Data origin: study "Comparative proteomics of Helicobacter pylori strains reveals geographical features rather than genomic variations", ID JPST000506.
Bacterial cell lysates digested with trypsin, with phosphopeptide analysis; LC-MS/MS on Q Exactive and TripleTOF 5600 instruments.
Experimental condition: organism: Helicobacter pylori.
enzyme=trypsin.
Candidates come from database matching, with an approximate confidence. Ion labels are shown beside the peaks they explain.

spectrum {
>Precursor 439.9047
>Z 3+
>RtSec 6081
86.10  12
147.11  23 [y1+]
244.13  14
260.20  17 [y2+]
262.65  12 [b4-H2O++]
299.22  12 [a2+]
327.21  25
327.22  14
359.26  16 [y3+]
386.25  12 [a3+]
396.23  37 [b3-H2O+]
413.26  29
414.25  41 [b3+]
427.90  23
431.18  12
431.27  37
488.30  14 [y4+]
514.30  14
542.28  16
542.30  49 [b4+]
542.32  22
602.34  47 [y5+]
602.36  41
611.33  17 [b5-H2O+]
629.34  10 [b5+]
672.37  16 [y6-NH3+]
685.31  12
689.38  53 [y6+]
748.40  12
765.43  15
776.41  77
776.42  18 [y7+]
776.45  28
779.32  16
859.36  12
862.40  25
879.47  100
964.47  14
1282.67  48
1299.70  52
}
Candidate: (cam)-RLSQSSNEVIK
Estimated probability: 0.75
Not ruled out: -
Neutral mass: 1316.692 Da